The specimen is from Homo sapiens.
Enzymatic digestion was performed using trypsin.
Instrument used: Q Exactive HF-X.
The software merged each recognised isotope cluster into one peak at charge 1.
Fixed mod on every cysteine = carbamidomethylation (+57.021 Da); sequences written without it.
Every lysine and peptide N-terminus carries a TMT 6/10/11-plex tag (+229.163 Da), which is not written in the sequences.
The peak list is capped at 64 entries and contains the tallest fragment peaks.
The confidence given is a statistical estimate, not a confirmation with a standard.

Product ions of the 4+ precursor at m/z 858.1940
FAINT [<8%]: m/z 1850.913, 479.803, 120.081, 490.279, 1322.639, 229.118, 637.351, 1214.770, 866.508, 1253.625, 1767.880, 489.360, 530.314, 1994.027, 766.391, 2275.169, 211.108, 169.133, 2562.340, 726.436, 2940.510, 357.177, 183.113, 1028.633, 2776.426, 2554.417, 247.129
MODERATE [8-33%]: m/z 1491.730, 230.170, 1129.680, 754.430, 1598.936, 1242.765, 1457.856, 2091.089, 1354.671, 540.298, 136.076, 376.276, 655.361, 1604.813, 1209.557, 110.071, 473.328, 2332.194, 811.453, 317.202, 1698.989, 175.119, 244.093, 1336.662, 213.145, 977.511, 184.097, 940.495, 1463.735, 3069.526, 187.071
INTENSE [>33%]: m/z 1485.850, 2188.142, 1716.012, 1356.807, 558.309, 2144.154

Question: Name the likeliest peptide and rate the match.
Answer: SPGSPVGEGTGSPPKWQIGEQEFEALMR
Est. probability: 99%

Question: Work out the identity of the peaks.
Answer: 120.081 = imm(F) | 175.119 = y1 | 230.170 = intact tag | 244.093 = GEG internal | 317.202 = b1 | 490.279 = y4 | 530.314 = a4 | 540.298 = b4-H2O | 558.309 = b4 | 637.351 = b5-H2O | 655.361 = b5 | 726.436 = a6 | 754.430 = b6 | 766.391 = y6 | 811.453 = b7 | 866.508 = PPKWQ internal | 940.495 = b8 | 1209.557 = y10 | 1322.639 = y11 | 1994.027 = y14 | 2091.089 = y15 | 2188.142 = y16 | 2275.169 = y17 | 2332.194 = y18